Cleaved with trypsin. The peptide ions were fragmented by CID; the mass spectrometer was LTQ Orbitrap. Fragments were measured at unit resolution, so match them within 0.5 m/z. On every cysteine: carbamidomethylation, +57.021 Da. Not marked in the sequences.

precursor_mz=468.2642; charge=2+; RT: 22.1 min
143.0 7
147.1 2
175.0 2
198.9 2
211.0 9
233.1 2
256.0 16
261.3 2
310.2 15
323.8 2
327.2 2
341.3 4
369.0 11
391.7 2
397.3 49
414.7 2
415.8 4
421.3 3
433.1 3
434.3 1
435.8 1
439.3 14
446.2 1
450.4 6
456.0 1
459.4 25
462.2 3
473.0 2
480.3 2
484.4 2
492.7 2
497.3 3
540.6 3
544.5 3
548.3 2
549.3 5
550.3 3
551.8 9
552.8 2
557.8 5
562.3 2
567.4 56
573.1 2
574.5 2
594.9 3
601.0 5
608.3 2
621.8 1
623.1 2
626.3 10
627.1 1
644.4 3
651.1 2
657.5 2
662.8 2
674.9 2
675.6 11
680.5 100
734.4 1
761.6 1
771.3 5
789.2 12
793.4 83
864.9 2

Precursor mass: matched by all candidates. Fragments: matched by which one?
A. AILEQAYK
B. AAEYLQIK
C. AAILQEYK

Answer: C (AAILQEYK). Count of matched b and y ions: 6 for A, 8 for B and 15 for C.

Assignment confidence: near certain
Peak assignments: 143.0 (b2), 256.0 (b3), 310.2 (y2), 369.0 (b4), 397.3 (y6(2+)), 439.3 (y3), 459.4 (p-H2O(2+)), 497.3 (b5), 549.3 (y4-H2O), 567.4 (y4), 608.3 (b6-H2O), 626.3 (b6), 627.1 (b6 13C), 680.5 (y5), 771.3 (b7-H2O), 789.2 (b7), 793.4 (y6)